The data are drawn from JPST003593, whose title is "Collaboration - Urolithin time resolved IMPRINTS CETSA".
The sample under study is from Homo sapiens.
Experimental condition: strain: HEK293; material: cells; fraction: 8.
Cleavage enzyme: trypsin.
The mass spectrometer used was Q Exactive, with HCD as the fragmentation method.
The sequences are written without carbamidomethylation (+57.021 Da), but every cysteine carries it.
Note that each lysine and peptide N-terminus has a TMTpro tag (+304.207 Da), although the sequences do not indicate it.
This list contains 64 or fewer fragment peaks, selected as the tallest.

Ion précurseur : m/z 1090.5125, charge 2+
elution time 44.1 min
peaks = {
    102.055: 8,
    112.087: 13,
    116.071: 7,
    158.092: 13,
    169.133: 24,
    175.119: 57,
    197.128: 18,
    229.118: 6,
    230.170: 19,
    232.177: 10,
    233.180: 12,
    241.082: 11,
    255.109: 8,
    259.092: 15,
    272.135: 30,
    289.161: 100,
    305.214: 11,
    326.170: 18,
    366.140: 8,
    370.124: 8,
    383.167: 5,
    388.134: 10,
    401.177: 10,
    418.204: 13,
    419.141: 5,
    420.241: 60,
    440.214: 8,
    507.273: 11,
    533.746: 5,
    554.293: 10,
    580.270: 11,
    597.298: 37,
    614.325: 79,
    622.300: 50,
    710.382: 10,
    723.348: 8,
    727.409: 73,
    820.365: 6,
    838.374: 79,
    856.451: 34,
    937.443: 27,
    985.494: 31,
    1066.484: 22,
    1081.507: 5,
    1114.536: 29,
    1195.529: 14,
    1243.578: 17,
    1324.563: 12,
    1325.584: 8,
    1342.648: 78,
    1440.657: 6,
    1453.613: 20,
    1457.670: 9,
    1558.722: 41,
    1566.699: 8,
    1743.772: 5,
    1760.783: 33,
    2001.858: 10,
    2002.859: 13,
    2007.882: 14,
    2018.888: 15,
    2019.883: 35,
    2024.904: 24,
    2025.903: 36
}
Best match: DSDTDVEEEELPVENR
Posterior probability: 0.99
Modified residues: only the fixed ones
Monoisotopic mass: 2179.0089 Da
Mass error: +0.7 ppm
Matched intensity: 82%
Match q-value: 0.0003
Residues whose order the peaks leave open: P12-V13
Fragment assignments:
y1 175.119
y2 289.161
y3 418.204
y5 614.325
y6 727.409
y7 856.451
y8 985.494
y9 1114.536
y10 1243.578
y11 1342.648
y12 1457.670
y13 1558.722
y15 1760.783
b1 420.241
b2 507.273
b3 622.300
b4 723.348
b5 838.374
b6 937.443
b7 1066.484
b8 1195.529
b9 1324.563
b10 1453.613
b11 1566.699
y1-NH3 158.092
y2-NH3 272.135
y3-NH3 401.177
y5-NH3 597.298
y6-NH3 710.382
y12-NH3 1440.657
b5-H2O 820.365
precursor-H2O 2+ 1081.507
internal PV-CO 169.133
internal PV 197.128
internal VE 229.118
internal EE-H2O 241.082
internal EE 259.092
internal PVE 326.170
internal EEE-H2O 370.124
internal EEE 388.134
internal SDTD 419.141
internal PVEN 440.214
immonium E 102.055
immonium R-NH3 112.087
cleaved tag 305.214